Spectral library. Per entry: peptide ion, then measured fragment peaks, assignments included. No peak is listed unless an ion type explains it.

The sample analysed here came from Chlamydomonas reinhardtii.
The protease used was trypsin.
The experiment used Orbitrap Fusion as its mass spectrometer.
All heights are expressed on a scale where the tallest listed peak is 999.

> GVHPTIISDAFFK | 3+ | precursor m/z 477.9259
    120.081 : 292 [imm. F]
    274.103 : 343 [int. SDA]
    276.145 : 146 [b3-H2O+]
    294.155 : 548 [b3+]
    294.181 : 381 [y2+]
    441.250 : 143 [y3+]
    474.245 : 286 [b5-H2O+]
    492.256 : 324 [b5+]
    512.286 : 302 [y4+]
    577.344 : 167 [a6+]
    587.330 : 494 [b6-H2O+]
    605.339 : 751 [b6+]
    627.314 : 290 [y5+]
    714.345 : 999 [y6+]
    827.430 : 192 [y7+]
Match confidence: 99%

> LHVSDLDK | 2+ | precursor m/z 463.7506
    110.071 : 164 [imm. H]
    129.102 : 740 [y1-H2O+]
    130.086 : 301 [y1-NH3+]
    147.113 : 473 [y1+]
    223.155 : 294 [a2+]
    251.150 : 999 [b2+]
    262.140 : 374 [y2+]
    375.223 : 165 [y3+]
    407.208 : 628 [y7++]
    552.278 : 133 [b5+]
    577.283 : 437 [y5+]
    676.352 : 852 [y6+]
Match confidence: 99%

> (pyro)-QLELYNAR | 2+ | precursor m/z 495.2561
    136.076 : 98 [imm. Y]
    175.119 : 63 [y1+]
    197.128 : 400 [a2+]
    225.123 : 101 [b2+]
    246.156 : 65 [y2+]
    326.172 : 54 [a3+]
    343.172 : 91 [y3-NH3+]
    354.165 : 232 [b3+]
    360.198 : 493 [y3+]
    467.249 : 58 [b4+]
    506.237 : 77 [y4-NH3+]
    523.262 : 999 [y4+]
    636.344 : 254 [y5+]
    747.376 : 76 [y6-H2O+]
    765.388 : 102 [y6+]
Match confidence: 99%

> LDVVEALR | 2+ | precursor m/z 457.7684
    175.119 : 259 [y1+]
    201.123 : 260 [a2+]
    229.118 : 595 [b2+]
    271.176 : 102 [y2-NH3+]
    328.186 : 179 [b3+]
    359.240 : 132 [y3+]
    488.282 : 860 [y4+]
    587.351 : 999 [y5+]
    686.418 : 860 [y6+]
    801.448 : 518 [y7+]
Match confidence: 99%

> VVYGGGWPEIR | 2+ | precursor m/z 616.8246
    136.075 : 293 [imm. Y]
    171.149 : 612 [a2+]
    175.119 : 221 [y1+]
    199.144 : 236 [b2+]
    221.092 : 121 [int. YG]
    288.203 : 174 [y2+]
    497.272 : 134 [y4-NH3+]
    514.298 : 484 [y4+]
    517.754 : 95 [y9++]
    700.376 : 176 [y5+]
    757.398 : 157 [y6+]
    814.421 : 207 [y7+]
    871.442 : 572 [y8+]
    1034.504 : 999 [y9+]
Match confidence: 99%

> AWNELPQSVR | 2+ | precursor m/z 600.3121
    159.091 : 50 [imm. W]
    175.118 : 64 [y1+]
    216.098 : 39 [int. QS]
    226.082 : 39 [int. NE-H2O]
    226.118 : 41 [int. PQ]
    230.129 : 267 [a2+]
    244.092 : 120 [int. NE]
    258.124 : 365 [b2+]
    293.668 : 48 [y5++]
    301.129 : 34 [int. WN]
    357.176 : 123 [int. NEL]
    372.166 : 102 [b3+]
    484.182 : 35 [b4-NH3+]
    501.208 : 147 [b4+]
    569.303 : 91 [y5-NH3+]
    586.330 : 999 [y5+]
    699.414 : 294 [y6+]
    828.458 : 213 [y7+]
    925.473 : 83 [y8-NH3+]
    942.499 : 711 [y8+]
Match confidence: 99%